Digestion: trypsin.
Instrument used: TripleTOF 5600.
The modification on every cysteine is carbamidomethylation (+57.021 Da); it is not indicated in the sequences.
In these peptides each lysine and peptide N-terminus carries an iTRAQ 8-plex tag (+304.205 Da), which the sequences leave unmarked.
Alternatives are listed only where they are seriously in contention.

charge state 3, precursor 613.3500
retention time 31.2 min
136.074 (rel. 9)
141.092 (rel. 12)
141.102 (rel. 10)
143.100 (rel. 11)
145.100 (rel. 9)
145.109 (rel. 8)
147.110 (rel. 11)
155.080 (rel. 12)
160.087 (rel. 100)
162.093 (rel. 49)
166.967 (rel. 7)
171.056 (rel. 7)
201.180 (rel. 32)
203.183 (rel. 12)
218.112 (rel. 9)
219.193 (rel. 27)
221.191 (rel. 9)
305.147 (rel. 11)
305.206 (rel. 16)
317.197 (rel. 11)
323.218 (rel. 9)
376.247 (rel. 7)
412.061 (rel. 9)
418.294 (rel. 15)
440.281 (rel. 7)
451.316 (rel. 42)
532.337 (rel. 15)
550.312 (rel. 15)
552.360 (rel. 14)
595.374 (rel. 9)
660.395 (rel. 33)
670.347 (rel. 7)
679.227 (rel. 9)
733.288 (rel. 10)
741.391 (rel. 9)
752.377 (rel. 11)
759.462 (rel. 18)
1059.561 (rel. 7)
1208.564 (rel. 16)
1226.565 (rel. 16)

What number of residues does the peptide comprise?
A total of 10 residues.

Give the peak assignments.
  451.32 y1+
  418.29 b1+
  532.34 b2+
  660.40 b3+
  759.46 b4+

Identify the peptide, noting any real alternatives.
LNQVLEEEQK (99%)

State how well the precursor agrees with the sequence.
We calculate m/z 613.3542, so the error is -6.8 ppm.